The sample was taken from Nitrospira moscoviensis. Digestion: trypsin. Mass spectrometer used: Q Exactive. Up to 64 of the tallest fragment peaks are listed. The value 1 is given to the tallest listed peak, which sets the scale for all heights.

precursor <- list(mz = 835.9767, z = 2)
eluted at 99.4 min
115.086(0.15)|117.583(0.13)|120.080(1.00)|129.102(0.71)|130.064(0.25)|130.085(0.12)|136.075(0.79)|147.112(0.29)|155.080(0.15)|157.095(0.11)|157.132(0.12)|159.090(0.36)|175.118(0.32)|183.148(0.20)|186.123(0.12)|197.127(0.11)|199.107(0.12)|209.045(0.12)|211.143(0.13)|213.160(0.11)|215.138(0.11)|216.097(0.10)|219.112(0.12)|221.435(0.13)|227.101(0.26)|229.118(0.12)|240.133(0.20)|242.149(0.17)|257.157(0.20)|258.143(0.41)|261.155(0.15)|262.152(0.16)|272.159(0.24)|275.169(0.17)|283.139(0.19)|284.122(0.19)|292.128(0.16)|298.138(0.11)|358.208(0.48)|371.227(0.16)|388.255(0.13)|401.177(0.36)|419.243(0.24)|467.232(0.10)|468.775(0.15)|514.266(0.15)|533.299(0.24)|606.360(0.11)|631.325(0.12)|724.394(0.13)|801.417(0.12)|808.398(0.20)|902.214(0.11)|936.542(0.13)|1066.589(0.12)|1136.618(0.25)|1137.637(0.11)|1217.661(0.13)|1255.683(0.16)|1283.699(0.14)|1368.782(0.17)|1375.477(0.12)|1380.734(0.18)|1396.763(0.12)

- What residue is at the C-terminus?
  It is lysine (K).

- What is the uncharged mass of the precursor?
  Computed: 1669.939 Da. Method: (m/z − 1.00728) × 2.

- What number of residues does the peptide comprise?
  It contains 14 residues.

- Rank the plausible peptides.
  REDIPLLVEAFLQK (99%)

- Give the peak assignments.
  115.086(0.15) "unknown"|117.583(0.13) "unknown"|120.080(1.00) "immonium F"|129.102(0.71) "y1-H2O"|130.064(0.25) "unknown"|130.085(0.12) "y1-NH3"|136.075(0.79) "unknown"|147.112(0.29) "y1"|155.080(0.15) "unknown"|157.095(0.11) "unknown"|157.132(0.12) "unknown"|159.090(0.36) "unknown"|175.118(0.32) "unknown"|183.148(0.20) "unknown"|186.123(0.12) "unknown"|197.127(0.11) "unknown"|199.107(0.12) "unknown"|209.045(0.12) "unknown"|211.143(0.13) "unknown"|213.160(0.11) "unknown"|215.138(0.11) "unknown"|216.097(0.10) "unknown"|219.112(0.12) "unknown"|221.435(0.13) "unknown"|227.101(0.26) "unknown"|229.118(0.12) "unknown"|240.133(0.20) "unknown"|242.149(0.17) "unknown"|257.157(0.20) "y2-H2O"|258.143(0.41) "y2-NH3"|261.155(0.15) "unknown"|262.152(0.16) "unknown"|272.159(0.24) "unknown"|275.169(0.17) "y2"|283.139(0.19) "unknown"|284.122(0.19) "unknown"|292.128(0.16) "unknown"|298.138(0.11) "unknown"|358.208(0.48) "unknown"|371.227(0.16) "y3-NH3"|388.255(0.13) "y3"|401.177(0.36) "b3"|419.243(0.24) "b7^2"|467.232(0.10) "unknown"|468.775(0.15) "b8^2"|514.266(0.15) "b4"|533.299(0.24) "b9^2"|606.360(0.11) "y5"|631.325(0.12) "unknown"|724.394(0.13) "b6"|801.417(0.12) "unknown"|808.398(0.20) "unknown"|902.214(0.11) "unknown"|936.542(0.13) "b8"|1066.589(0.12) "unknown"|1136.618(0.25) "b10"|1137.637(0.11) "unknown"|1217.661(0.13) "unknown"|1255.683(0.16) "unknown"|1283.699(0.14) "b11"|1368.782(0.17) "y12-NH3"|1375.477(0.12) "unknown"|1380.734(0.18) "unknown"|1396.763(0.12) "b12"

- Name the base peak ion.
  m/z 120.080: immonium F, the immonium ion of phenylalanine.

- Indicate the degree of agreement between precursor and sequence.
  Taking 835.9774 as the calculated m/z, the error equals -0.9 ppm.